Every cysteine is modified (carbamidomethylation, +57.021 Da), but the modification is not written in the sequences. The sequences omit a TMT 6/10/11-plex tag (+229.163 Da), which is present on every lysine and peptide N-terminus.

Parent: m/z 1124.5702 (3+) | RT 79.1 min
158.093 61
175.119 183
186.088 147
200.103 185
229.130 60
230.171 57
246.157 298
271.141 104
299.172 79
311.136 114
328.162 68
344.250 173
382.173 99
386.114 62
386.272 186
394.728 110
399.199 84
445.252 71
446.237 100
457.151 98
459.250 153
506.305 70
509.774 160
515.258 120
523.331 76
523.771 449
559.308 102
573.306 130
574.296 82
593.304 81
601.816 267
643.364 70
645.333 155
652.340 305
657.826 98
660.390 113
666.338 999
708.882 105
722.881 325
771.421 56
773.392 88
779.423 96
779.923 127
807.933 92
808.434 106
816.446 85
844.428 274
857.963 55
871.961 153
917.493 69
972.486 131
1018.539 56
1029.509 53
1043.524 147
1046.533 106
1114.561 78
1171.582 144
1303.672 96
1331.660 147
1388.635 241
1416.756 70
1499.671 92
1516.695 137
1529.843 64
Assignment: RHHQEEVGELLGQIQGCGAAQAQAQAEAR - 99%
Calculated monoisotopic mass: 3370.6752 Da | Mass error: +4.0 ppm | Cleavages seen: 26 of 28 | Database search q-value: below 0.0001 | Species: Mus musculus | Neutral mass: 3370.689 Da
Matched peaks: 158.093 (y1-NH3), 175.119 (y1), 186.088 (int. GQ), 200.103 (int. AQ), 229.130 (y2-NH3), 230.171 (cleaved tag), 246.157 (y2), 271.141 (int. AAQ), 299.172 (int. LGQ), 328.162 (int. QAQ), 386.272 (b1), 394.728 (b4²⁺), 399.199 (int. AQAQ), 446.237 (y4), 459.250 (b5²⁺), 506.305 (b2-NH3), 515.258 (b6-NH3²⁺), 523.331 (b2), 523.771 (b6²⁺), 573.306 (b7²⁺), 574.296 (y5), 593.304 (b8-NH3²⁺), 601.816 (b8²⁺), 643.364 (b3-NH3), 645.333 (y6), 657.826 (b9-NH3²⁺), 660.390 (b3), 666.338 (b9²⁺), 722.881 (b10²⁺), 771.421 (b4-NH3), 773.392 (y7), 779.423 (b11²⁺), 779.923 (b11²⁺ iso1), 807.933 (b12²⁺), 808.434 (b12²⁺ iso1), 844.428 (y8), 871.961 (b13²⁺), 917.493 (b5), 972.486 (y9), 1018.539 (a6), 1029.509 (b6-NH3), 1043.524 (y10), 1046.533 (b6), 1114.561 (y11), 1171.582 (y12), 1303.672 (a9), 1331.660 (b9), 1388.635 (y14), 1499.671 (y15-NH3), 1516.695 (y15)

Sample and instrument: Biological source: Mus musculus. Conditions of this sample: material: spinal cord, Triton X-100 insoluble fraction; extract: 0.5% Triton X-100 insoluble fraction. Enzyme: trypsin. Instrument: Orbitrap Fusion Lumos.